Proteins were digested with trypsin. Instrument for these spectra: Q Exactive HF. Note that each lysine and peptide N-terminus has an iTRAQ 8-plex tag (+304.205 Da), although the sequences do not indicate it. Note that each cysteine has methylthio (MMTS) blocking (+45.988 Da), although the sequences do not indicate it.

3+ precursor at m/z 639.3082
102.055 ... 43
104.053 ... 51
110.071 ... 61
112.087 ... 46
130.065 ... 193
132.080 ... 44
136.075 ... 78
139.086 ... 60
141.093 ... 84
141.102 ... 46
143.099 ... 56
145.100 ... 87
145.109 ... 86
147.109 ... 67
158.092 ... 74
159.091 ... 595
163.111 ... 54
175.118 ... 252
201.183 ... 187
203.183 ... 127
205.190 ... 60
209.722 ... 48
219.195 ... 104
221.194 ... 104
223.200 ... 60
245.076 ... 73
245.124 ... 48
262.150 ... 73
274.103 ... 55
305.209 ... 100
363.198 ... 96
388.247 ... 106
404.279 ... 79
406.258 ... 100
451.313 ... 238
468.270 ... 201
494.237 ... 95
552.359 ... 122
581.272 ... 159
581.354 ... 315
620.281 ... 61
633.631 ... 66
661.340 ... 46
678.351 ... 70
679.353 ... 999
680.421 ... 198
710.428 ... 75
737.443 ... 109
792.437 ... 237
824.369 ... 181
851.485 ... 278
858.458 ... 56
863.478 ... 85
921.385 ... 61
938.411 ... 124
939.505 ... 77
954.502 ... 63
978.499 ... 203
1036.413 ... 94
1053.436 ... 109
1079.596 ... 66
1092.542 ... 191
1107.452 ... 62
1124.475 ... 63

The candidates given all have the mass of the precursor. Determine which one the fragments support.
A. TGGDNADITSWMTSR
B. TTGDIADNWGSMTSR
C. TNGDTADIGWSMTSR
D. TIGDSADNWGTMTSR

B, namely TTGDIADNWGSMTSR. Ion types: b and y; matched: 5 for A, 15 for B, 8 for C and 5 for D.

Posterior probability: 99%
Peak identities:
* 175.118 = y1
* 262.150 = y2
* 363.198 = y3
* 494.237 = y4
* 581.272 = y5
* 824.369 = y7
* 938.411 = y8
* 1053.436 = y9
* 1124.475 = y10
* 406.258 = b1
* 679.353 = b4
* 792.437 = b5
* 863.478 = b6
* 978.499 = b7
* 1092.542 = b8
* 158.092 = y1-NH3
* 245.124 = y2-NH3
* 620.281 = y6-H2O
* 921.385 = y8-NH3
* 1036.413 = y9-NH3
* 1107.452 = y10-NH3
* 661.340 = b4-H2O
* 633.631 = precursor-NH3³⁺
* 274.103 = internal TGD
* 104.053 = immonium M
* 112.087 = immonium R-NH3
* 159.091 = immonium W
* 305.209 = intact tag